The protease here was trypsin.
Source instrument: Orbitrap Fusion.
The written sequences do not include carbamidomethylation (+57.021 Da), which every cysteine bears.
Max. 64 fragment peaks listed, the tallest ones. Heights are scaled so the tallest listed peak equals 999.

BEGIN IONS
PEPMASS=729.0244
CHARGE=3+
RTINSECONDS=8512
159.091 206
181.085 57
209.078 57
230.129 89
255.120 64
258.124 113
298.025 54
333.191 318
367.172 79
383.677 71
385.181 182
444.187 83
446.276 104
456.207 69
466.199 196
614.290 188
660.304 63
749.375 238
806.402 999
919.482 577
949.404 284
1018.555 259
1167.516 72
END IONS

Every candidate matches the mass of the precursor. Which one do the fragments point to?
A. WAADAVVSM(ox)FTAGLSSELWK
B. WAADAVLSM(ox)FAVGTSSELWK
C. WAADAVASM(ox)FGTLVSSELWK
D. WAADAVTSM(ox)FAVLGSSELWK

Chosen: D (WAADAVTSM(ox)FAVLGSSELWK). Matched b and y ions stand at 7 for A, 6 for B, 6 for C and 11 for D.

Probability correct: 99%
Interpreted peaks:
y7	806.402
y8	919.482
y2	333.191
b9	949.404
y9	1018.555
y6	749.375
immonium W	159.091
b6	614.290
b2	258.124
y3	446.276
a2	230.129
b4	444.187
b11	1167.516